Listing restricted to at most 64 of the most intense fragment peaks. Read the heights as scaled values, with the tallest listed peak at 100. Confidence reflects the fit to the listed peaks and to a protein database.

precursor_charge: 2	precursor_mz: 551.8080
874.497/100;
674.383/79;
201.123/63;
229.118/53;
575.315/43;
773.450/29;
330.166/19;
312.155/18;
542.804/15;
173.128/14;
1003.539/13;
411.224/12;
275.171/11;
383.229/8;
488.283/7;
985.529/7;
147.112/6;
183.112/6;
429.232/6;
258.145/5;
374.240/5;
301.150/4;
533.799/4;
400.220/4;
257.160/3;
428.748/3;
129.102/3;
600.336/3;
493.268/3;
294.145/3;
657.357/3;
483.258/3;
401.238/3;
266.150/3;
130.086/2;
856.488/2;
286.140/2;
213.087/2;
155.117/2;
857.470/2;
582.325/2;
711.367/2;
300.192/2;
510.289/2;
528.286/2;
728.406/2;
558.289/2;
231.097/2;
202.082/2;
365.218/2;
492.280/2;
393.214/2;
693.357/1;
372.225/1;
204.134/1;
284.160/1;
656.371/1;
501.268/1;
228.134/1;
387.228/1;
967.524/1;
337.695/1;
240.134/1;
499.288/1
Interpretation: VETVVSNVQK [confident, 99%]
Modified residues: none
Calculated monoisotopic mass: 1101.6030 Da
Intensity explained: 89%
Peptide ends: one end was not made by the enzyme
Order taken from the database: none
Annotation:
874.497/100 (y8+);
674.383/79 (y6+);
201.123/63 (a2+);
229.118/53 (b2+);
575.315/43 (y5+);
773.450/29 (y7+);
330.166/19 (b3+);
312.155/18 (b3-H2O+);
542.804/15 (p-H2O++);
173.128/14 (unknown);
1003.539/13 (y9+);
411.224/12 (b4-H2O+);
275.171/11 (y2+);
383.229/8 (unknown);
488.283/7 (y4+);
985.529/7 (y9-H2O+);
147.112/6 (y1+);
183.112/6 (unknown);
429.232/6 (b4+);
258.145/5 (y2-NH3+);
374.240/5 (y3+);
301.150/4 (int VSN);
533.799/4 (unknown);
400.220/4 (int VVSN);
257.160/3 (y2-H2O+);
428.748/3 (y8-H2O++);
129.102/3 (y1-H2O+);
600.336/3 (unknown);
493.268/3 (y9-H2O++);
294.145/3 (unknown);
657.357/3 (y6-NH3+);
483.258/3 (unknown);
401.238/3 (a4+);
266.150/3 (unknown);
130.086/2 (y1-NH3+);
856.488/2 (y8-H2O+);
286.140/2 (unknown);
213.087/2 (int ET-H2O);
155.117/2 (unknown);
857.470/2 (y8-NH3+);
582.325/2 (unknown);
711.367/2 (b7-H2O+);
300.192/2 (int TVV);
510.289/2 (b5-H2O+);
528.286/2 (unknown);
728.406/2 (unknown);
558.289/2 (y5-NH3+);
231.097/2 (int ET);
202.082/2 (int SN);
365.218/2 (unknown);
492.280/2 (unknown);
393.214/2 (unknown);
693.357/1 (unknown);
372.225/1 (unknown);
204.134/1 (unknown);
284.160/1 (unknown);
656.371/1 (y6-H2O+);
501.268/1 (unknown);
228.134/1 (int VQ);
387.228/1 (y7++);
967.524/1 (unknown);
337.695/1 (y6++);
240.134/1 (unknown);
499.288/1 (unknown)

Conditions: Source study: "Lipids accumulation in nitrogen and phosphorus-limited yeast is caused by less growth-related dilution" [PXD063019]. Species listed for the study: Yarrowia lipolytica and Rhodotorula toruloides. Experimental condition: strain: IFO0880; material: cells; method: label-free data-dependent acquisition, Orbitrap Fusion Lumos. Cleaved with trypsin. The spectra were recorded with HCD fragmentation.